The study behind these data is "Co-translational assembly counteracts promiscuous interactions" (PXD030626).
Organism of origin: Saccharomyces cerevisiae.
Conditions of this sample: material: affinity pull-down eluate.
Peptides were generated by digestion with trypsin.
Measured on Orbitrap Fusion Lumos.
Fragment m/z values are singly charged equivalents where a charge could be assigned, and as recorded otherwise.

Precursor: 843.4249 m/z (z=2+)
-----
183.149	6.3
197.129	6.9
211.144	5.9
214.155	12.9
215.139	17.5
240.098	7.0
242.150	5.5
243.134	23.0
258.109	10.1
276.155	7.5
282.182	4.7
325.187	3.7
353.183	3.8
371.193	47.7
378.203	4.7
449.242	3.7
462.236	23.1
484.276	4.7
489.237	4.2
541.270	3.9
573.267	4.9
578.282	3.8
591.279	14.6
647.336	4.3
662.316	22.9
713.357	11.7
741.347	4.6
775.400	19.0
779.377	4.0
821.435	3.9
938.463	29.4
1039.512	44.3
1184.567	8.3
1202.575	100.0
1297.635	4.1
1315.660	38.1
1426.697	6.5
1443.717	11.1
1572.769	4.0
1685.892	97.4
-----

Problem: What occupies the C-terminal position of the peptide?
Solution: Lysine [K].

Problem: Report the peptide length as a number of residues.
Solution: 13 residues in total.

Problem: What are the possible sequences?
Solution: IEQIYTYLAEWEK (99%)

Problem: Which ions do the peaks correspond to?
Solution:
- y9, 1202.575
- b3, 371.193
- y8, 1039.512
- y10, 1315.660
- y7, 938.463
- y3, 462.236
- b2, 243.134
- y5, 662.316
- y6, 775.400
- a2, 215.139
- y4, 591.279
- internal QI-CO, 214.155
- y11-H2O^2, 713.357
- y11, 1443.717
- internal EQ, 258.109
- y9-H2O, 1184.567
- y2, 276.155
- internal EQ-H2O, 240.098
- y11-NH3, 1426.697
- internal QI, 242.150
- y4-H2O, 573.267
- internal IYT, 378.203
- b4, 484.276
- b5, 647.336
- y12, 1572.769
- internal IYTY, 541.270
- b3-H2O, 353.183
- internal TYLA, 449.242

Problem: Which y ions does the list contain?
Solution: y2, y3, y4, y5, y6, y7, y8, y9, y10, y11 and y12.

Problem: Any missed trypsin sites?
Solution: Missed sites: 0.